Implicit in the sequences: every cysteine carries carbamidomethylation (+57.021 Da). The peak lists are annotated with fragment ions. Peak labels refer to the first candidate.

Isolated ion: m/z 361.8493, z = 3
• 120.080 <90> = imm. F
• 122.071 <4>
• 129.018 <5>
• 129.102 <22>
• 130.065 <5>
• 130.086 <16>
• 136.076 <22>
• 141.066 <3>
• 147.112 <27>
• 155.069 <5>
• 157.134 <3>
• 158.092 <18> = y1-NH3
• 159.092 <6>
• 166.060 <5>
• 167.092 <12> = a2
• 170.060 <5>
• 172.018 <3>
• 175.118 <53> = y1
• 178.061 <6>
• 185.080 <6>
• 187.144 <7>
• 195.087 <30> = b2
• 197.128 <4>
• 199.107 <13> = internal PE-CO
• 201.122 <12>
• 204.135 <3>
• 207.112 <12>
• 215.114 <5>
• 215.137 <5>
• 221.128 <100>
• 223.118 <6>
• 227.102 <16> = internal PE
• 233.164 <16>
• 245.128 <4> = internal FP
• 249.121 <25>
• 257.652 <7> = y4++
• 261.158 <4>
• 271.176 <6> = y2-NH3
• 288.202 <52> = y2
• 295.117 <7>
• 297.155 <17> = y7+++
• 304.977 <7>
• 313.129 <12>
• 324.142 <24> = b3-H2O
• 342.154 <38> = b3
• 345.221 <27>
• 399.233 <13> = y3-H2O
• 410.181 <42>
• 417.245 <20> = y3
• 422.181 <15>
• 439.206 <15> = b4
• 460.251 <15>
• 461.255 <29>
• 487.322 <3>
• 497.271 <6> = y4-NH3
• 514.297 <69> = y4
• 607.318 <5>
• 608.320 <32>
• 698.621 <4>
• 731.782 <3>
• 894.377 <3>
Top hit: GHFPMPELR
ID confidence: high
PTMs: none
Precursor mass error: -6.5 ppm
Share of listed intensity explained: 48%
Bond coverage: 7 of 8
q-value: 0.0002
Source protein: Integrin alpha-1 (Itga1, Q3V3R4)
Neutral mass: 1082.526 Da
Order taken from the database: G1-H2

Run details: Sampled organism(s): Mus musculus. Conditions of this sample: material: male germ cells; fraction: fraction 3. For digestion, trypsin was used. The instrument was Q Exactive HF, and the fragmentation method was HCD.